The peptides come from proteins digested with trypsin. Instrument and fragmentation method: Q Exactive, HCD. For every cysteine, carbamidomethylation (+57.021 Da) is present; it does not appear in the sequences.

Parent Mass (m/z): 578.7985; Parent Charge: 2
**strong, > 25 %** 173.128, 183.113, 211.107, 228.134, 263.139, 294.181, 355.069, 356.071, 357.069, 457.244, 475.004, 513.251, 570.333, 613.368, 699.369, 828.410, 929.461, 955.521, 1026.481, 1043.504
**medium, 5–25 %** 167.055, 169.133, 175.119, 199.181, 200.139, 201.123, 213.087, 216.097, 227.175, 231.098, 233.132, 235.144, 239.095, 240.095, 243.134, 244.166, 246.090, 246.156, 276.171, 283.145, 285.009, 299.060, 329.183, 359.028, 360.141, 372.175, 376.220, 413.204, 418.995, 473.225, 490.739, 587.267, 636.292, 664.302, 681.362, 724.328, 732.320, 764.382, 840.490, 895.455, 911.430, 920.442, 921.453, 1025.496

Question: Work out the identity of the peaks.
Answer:
294.181  y2
457.244  y3
570.333  y4
699.369  y5
828.410  y6
929.461  y7
1043.504  y8
228.134  b2
329.183  b3
587.267  b5
276.171  y2-H2O
681.362  y5-H2O
1025.496  y8-H2O
1026.481  y8-NH3
513.251  y8-H2O²⁺
211.107  b2-NH3
200.139  a2
213.087  int(TE-H2O)
216.097  int(NT)
231.098  int(TE)
243.134  int(EL)
360.141  int(TEE)
372.175  int(EEL)
473.225  int(TEEL)

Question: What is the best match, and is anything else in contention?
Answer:
1. LNTEELYFK | high, 99%